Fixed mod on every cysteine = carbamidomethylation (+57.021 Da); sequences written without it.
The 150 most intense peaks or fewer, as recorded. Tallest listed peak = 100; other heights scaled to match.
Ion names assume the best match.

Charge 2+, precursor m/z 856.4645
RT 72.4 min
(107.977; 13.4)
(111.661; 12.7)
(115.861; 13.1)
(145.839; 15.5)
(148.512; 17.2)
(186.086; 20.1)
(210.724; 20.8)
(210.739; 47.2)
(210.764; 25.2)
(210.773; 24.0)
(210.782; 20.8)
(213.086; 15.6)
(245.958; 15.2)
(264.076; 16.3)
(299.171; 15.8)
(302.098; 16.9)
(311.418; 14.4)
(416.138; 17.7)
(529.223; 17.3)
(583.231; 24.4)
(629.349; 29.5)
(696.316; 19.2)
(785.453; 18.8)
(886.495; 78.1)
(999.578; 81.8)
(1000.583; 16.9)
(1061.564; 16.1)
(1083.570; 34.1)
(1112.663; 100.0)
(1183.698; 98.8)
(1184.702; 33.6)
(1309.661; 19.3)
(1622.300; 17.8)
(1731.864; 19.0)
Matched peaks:
629.35 y6
785.45 y7 +R
886.50 y8 +T
999.58 y9 +L
1112.66 y10 +L
1183.70 y11 +A
302.10 b3 +DDA
416.14 b4 +N
529.22 b5 +L
1083.57 b10
1309.66 b12 +PE
583.23 b6-NH3
696.32 b7-NH3
186.09 internal AN
299.17 internal ANL
1000.58 y9+i
1184.70 y11+i
Likeliest peptide: DDANLALLTRPELGIT
Conf.: 0.99
Calculated monoisotopic mass: 1710.9152 Da; Intensity explained: 66%; Bond coverage: 9 of 15; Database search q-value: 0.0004; Protein match: glycogenin glucosyltransferase (LOC116291870, A0A6P8HJB6); Residues: 73-88; Termini: one end was not made by the enzyme; Residues the ladder does not order: D1-A3, P11-E12, L13-T16

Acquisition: The sample comes from Actinia fragacea. Conditions of this sample: extract: SDT buffer protein extract, trypsin digest. Proteolysis was carried out with trypsin. Mass spectrometer: Q Exactive HF. Fragmentation method: HCD.